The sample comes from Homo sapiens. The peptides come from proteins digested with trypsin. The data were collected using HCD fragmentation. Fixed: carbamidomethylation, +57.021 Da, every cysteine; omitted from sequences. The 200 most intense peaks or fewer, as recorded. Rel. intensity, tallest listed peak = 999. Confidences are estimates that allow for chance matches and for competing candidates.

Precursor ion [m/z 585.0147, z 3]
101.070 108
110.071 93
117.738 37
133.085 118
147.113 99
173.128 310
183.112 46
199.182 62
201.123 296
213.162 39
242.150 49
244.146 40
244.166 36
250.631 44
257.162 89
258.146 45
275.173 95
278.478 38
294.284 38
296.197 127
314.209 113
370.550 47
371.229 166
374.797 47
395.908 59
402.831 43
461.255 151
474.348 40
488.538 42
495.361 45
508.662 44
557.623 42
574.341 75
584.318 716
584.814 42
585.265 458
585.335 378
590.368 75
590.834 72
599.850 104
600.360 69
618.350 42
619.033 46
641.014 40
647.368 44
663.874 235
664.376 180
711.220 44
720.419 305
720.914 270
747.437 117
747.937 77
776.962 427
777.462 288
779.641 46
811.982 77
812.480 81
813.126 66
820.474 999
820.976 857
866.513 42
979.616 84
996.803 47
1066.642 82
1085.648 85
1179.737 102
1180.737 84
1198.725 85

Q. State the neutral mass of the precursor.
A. Computed: 1752.022 Da. Method: (m/z − 1.00728) × 3.

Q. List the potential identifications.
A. ISLIQIFRAHLWQK
ID confidence: 99%
Other contenders: none close

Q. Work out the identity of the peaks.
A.
101.07 → Imm-Q
110.07 → Imm-H
147.11 → y1+
173.13 → a2+
183.11 → b2-H2O+
201.12 → b2+
242.15 → internal IQ
257.16 → y2-H2O+
258.15 → y2-NH3+
275.17 → y2+
296.20 → b3-H2O+
314.21 → b3+
461.26 → y3+
574.34 → y4+
599.85 → y9++
663.87 → y10++
664.38 → y10++ M+1
720.42 → y11++
776.96 → y12++
777.46 → y12++ M+1
820.47 → y13++
820.98 → y13++ M+1